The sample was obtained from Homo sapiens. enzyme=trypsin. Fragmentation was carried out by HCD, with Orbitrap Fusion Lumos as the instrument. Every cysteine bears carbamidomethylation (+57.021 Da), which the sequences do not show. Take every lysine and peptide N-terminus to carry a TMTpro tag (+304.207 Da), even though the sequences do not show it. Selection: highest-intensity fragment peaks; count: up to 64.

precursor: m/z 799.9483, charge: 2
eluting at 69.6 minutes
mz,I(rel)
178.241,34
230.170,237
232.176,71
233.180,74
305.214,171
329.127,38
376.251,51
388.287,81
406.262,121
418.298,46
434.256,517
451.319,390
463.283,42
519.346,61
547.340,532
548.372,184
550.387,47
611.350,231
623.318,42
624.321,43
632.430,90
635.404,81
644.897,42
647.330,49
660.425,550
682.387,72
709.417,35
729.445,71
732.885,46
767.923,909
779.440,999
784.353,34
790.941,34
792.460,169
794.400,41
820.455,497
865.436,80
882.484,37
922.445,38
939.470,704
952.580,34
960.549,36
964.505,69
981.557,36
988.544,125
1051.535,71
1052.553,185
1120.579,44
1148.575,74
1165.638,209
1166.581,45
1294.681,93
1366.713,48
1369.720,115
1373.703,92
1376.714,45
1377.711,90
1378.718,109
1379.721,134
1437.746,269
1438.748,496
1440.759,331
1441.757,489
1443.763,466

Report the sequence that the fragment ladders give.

A precursor at m/z 799.9483 with charge 2+ means a neutral mass of 1597.882 Da.

y series, read from the C-terminus, beginning at water plus a proton (19.018):
y1 451.319: +432.301 = K(+304.21)
y2 611.350: +160.031 = C(+57.02)
y3 682.387: +71.037 = A
y4 779.440: +97.053 = P
y5 939.470: +160.030 = C(+57.02)
y6 1052.553: +113.083 = L/I
y7 1165.638: +113.085 = L/I
From the end of the y ladder to the whole peptide (MH+): 433.25 = E with the terminal +304.21

b fragments, read from the N-terminus, starting with one proton (1.007):
b1 434.256: +433.249 = E with the terminal +304.21
b2 547.340: +113.084 = L/I
b3 660.425: +113.085 = L/I
b4 820.455: +160.030 = C(+57.02)
b6 988.544: +168.089 = possibly A + P (order not shown)
b7 1148.575: +160.031 = C(+57.02)
Final b -> MH+ less water: 432.30 = K(+304.21)

Peptide matched to the spectrum: ELICPACK, computed mass 1597.882 Da. The ladders do not distinguish L from I.

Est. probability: 99%
Assigned peaks: 451.32 [y1]; 611.35 [y2]; 682.39 [y3]; 779.44 [y4]; 939.47 [y5]; 1052.55 [y6]; 1165.64 [y7]; 434.26 [b1]; 547.34 [b2]; 660.43 [b3]; 820.46 [b4]; 988.54 [b6]; 1148.58 [b7]; 922.45 [y5-17]; 406.26 [a1]; 519.35 [a2]; 632.43 [a3]; 792.46 [a4]; 960.55 [a6]; 1120.58 [a7]; 790.94 [precursor-18(2+)]; 329.13 [internal CPA]; 305.21 [intact tag]